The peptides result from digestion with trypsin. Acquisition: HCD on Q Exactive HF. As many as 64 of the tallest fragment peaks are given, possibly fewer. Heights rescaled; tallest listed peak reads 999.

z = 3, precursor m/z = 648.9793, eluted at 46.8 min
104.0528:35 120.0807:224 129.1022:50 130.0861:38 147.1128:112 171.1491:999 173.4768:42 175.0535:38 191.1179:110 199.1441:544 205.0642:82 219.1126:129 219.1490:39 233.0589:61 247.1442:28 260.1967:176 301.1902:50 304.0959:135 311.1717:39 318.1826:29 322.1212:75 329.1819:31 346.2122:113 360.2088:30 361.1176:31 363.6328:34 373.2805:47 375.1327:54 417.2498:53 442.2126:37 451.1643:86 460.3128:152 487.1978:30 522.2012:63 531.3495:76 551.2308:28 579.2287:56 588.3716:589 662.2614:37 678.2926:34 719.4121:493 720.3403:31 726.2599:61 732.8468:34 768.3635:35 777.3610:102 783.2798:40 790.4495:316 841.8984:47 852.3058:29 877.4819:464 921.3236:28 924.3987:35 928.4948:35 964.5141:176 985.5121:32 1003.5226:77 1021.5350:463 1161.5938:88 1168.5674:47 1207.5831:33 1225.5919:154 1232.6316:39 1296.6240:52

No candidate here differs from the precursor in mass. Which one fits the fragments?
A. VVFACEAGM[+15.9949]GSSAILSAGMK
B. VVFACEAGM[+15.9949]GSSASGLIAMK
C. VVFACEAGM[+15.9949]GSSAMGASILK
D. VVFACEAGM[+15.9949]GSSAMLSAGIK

C; VVFACEAGM[+15.9949]GSSAMGASILK. Matched b and y ions by option: 16 for A, 16 for B, 21 for C and 18 for D.

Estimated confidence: 99%
Assigned peaks: immonium M 104.0528, immonium F 120.0807, y1-H2O 129.1022, y1-NH3 130.0861, y1 147.1128, a2 171.1491, int AC 175.0535, int FA-CO 191.1179, b2 199.1441, int GM[+15.9949] 205.0642, int FA 219.1126, int VF-CO 219.1490, int CE 233.0589, int VF 247.1442, y2 260.1967, int ACE 304.0959, int VFA 318.1826, int FAC 322.1212, int GASI 329.1819, b3 346.2122, y7 2+ 360.2088, int CEAG 361.1176, y3 373.2805, int ACEA 375.1327, b4 417.2498, int FACE 451.1643, y4 460.3128, y5 531.3495, y6 588.3716, y7 719.4121, b7 720.3403, b8 777.3610, y8 790.4495, y9 877.4819, b9 924.3987, y10 964.5141, y11-H2O 1003.5226, y11 1021.5350, y13-CH4SO 1161.5938, y12 1168.5674, y13-H2O 1207.5831, y13 1225.5919, y14-CH4SO 1232.6316, y14 1296.6240